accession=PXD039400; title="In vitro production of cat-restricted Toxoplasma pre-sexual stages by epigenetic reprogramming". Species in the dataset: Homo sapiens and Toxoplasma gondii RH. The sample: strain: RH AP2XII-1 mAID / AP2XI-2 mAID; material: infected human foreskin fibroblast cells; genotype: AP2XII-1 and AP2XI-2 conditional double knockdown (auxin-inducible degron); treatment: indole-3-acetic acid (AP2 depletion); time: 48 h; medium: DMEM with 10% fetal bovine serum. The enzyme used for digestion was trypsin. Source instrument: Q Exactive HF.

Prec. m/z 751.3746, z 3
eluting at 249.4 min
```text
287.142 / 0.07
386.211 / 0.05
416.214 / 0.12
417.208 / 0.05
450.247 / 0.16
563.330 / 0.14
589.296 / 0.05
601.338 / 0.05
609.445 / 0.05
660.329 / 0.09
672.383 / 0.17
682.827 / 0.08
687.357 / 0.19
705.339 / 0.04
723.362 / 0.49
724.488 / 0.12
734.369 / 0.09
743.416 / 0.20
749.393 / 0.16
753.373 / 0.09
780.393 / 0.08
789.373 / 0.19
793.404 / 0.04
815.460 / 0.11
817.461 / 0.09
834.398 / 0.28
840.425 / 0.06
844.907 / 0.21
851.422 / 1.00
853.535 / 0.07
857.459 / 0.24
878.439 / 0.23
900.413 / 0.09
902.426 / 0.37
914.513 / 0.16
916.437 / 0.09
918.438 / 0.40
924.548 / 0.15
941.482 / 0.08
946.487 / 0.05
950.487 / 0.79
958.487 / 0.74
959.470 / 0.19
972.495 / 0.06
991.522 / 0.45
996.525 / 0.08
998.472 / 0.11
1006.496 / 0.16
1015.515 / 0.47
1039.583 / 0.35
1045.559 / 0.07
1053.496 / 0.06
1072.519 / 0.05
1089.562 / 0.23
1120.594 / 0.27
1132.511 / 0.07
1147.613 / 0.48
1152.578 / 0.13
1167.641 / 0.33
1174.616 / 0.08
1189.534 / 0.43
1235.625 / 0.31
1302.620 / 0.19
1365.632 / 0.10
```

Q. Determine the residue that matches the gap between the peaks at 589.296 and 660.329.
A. The distance between the peaks is 71.033, which fits the residue mass of alanine (A), 71.037.

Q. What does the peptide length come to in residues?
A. It has 22 residues.

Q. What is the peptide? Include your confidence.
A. SKGSSAAAEEVDGLVQC[Carbamidomethyl]LGAFR, 99%

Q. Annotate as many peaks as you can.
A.
  450.25 y(4)
  563.33 y(5)
  589.30 b(7)
  660.33 b(8)
  723.36 y(6)
  789.37 b(9)
  834.40 y(7)-17
  851.42 y(7)
  900.41 b(10)-18
  950.49 y(8)
  1120.59 y(10)
  1132.51 b(12)
  1189.53 b(13)
  1235.63 y(11)
  1302.62 b(14)
Apparently also in the isolation window: LAGLGVLEGFQELR [z=2] - y(6) 749.39, y(7) 878.44, y(8) 991.52, y(10) 1147.61